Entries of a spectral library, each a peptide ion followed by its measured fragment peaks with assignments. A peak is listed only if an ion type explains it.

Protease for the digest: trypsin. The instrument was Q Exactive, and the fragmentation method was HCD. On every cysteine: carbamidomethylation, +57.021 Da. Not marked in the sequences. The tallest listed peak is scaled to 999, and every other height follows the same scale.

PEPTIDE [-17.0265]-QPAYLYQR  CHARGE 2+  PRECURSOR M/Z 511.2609
[136.076,999] = Y immonium
[158.092,61] = y1-NH3
[175.119,367] = y1
[181.097,151] = a2
[209.091,130] = b2
[252.134,96] = a3
[286.150,94] = y2-NH3
[303.175,131] = y2
[415.197,186] = a4
[443.192,72] = b4
[448.228,133] = y3-H2O
[466.240,537] = y3
[579.324,497] = y4
[742.385,110] = y5
[813.424,154] = y6
Assignment confidence: 99%

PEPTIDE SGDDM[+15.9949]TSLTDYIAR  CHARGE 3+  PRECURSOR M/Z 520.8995
[117.066,203] = a2
[136.076,599] = Y immonium
[145.061,355] = b2
[158.092,91] = y1-NH3
[171.076,166] = int TS-H2O
[175.119,496] = y1
[189.087,91] = int TS
[217.081,212] = int TD
[229.130,170] = y2-NH3
[246.155,419] = y2
[251.102,144] = int DY-CO
[260.088,113] = b3
[263.069,132] = int DM[+15.9949]
[279.097,99] = int DY
[359.239,670] = y3
[375.115,101] = b4
[380.145,137] = int TDY
[605.185,212] = b6-H2O
[637.329,999] = y5
[692.218,167] = b7-H2O
[710.226,84] = b7
[738.376,924] = y6
[833.444,116] = y7-H2O
[851.460,242] = y7
[920.474,144] = y8-H2O
[1021.529,77] = y9-H2O
Assignment confidence: 99%